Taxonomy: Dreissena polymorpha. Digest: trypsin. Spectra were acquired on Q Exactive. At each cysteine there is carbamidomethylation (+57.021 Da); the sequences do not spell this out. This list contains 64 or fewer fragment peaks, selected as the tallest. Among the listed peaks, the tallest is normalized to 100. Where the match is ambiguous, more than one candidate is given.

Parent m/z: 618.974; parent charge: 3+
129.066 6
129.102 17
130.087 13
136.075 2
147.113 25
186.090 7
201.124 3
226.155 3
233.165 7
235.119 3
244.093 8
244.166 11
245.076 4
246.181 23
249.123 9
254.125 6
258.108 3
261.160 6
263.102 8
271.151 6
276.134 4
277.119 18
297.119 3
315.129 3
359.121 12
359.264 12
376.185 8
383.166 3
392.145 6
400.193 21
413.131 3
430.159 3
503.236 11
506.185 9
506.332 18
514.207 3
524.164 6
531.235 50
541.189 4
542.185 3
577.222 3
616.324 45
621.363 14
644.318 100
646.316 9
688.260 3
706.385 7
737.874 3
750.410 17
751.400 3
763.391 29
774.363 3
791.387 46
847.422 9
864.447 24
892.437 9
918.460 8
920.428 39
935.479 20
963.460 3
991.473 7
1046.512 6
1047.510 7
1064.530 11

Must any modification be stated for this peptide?
No.

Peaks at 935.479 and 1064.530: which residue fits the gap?
With a residue mass of 129.043, glutamate (E) matches the gap of 129.051.

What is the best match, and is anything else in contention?
NREMLFEANEDFIVK (confidence 99%)

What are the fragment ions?
- 129.102: y1-H2O
- 130.087: y1-NH3
- 147.113: y1
- 233.165: int(LF-CO)
- 244.093: int(NE)
- 245.076: int(ED)
- 246.181: y2
- 249.123: int(FE-CO)
- 254.125: b2-NH3
- 261.160: int(LF)
- 263.102: int(DF)
- 271.151: b2
- 277.119: int(FE)
- 297.119: int(EAN-H2O)
- 315.129: int(EAN)
- 359.121: int(NED)
- 359.264: y3
- 376.185: int(DFI)
- 383.166: b3-NH3
- 392.145: int(EDF)
- 400.193: b3
- 430.159: int(ANED)
- 503.236: a4
- 506.185: int(NEDF)
- 506.332: y4
- 514.207: b4-NH3
- 531.235: b4
- 616.324: a5
- 621.363: y5
- 644.318: b5
- 750.410: y6
- 763.391: a6
- 774.363: b6-NH3
- 791.387: b6
- 847.422: y7-NH3
- 864.447: y7
- 892.437: a7
- 918.460: y8-NH3
- 920.428: b7
- 935.479: y8
- 991.473: b8
- 1046.512: y9-H2O
- 1047.510: y9-NH3
- 1064.530: y9

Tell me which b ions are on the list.
b2, b3, b4, b5, b6, b7 and b8.

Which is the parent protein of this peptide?
Ras GTPase-activating-like protein IQGAP1 (DPMN_106592, A0A9D4K591), residues 859 to 873.

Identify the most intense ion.
It is b5 at m/z 644.318: the first 5 residues (NREML), charge 1+.

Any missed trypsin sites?
The peptide has 1, after R2.